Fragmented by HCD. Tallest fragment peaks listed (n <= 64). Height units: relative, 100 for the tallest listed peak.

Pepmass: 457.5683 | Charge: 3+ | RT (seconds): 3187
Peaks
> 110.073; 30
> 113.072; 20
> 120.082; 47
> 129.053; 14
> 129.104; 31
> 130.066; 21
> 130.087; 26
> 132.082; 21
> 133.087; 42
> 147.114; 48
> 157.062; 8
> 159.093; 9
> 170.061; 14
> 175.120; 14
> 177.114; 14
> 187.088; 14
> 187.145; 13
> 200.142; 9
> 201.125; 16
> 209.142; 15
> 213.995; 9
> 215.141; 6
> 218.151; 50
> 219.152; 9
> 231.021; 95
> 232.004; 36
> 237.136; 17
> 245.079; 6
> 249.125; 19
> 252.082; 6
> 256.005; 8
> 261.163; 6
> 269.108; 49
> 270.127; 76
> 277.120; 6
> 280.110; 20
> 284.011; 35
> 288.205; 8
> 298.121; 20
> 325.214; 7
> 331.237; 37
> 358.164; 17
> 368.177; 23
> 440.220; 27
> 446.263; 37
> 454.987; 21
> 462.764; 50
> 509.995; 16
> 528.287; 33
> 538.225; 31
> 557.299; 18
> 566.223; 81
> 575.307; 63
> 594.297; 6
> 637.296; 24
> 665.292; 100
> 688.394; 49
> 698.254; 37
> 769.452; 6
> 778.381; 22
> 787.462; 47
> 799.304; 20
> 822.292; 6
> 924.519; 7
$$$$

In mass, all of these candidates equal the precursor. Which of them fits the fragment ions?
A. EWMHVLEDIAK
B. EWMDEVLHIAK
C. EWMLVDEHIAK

It is A, EWMHVLEDIAK.

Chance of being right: 0.99
Interpreted peaks:
110.07 imm. H
129.10 y1-H2O
130.09 y1-NH3
147.11 y1
159.09 imm. W
200.14 y2-H2O
201.13 y2-NH3
209.14 int. HV-CO
218.15 y2
219.15 y2 iso1
237.14 int. HV
245.08 int. ED
269.11 int. MH
298.12 b2-H2O
331.24 y3
358.16 int. LED
368.18 int. MHV
446.26 y4
462.76 y8++
528.29 y9++
557.30 y5-H2O
566.22 b4-H2O
575.31 y5
665.29 b5-H2O
688.39 y6
769.45 y7-H2O
778.38 b6-H2O
787.46 y7
924.52 y8